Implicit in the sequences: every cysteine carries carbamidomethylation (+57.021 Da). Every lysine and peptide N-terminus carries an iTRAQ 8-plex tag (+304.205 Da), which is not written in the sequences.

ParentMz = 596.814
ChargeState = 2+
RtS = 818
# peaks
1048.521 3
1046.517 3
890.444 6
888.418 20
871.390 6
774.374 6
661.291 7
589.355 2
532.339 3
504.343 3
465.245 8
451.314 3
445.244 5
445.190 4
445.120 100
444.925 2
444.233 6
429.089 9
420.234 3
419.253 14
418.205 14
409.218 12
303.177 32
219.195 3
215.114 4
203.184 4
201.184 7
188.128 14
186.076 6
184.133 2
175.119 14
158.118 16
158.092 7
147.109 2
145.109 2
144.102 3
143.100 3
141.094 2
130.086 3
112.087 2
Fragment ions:
112.087: R-NH3 immonium
158.092: y1-NH3
175.119: y1
215.114: y2-NH3
303.177: y3
418.205: y4
419.253: b1
504.343: a2
532.339: b2
589.355: b3
661.291: y7
774.374: y8
890.444: b6
Top candidate: NLGADDAGR (very strong)
Chemical formula: C41[13C]7H81N16[15N]O18; Explained intensity: 31%; Cleavages seen: 6 of 8; Source protein: Lethal(2) giant larvae protein homolog 1 (Llgl1, G3V6I1); Order not fixed by the main ion series: A4-D5, A7-G8

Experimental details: Sample: Rattus rattus. Sample details: material: INS-1E insulinoma cells; strain: INS-1E. Protease for the digest: trypsin. Spectra were recorded on LTQ Orbitrap Velos using HCD fragmentation.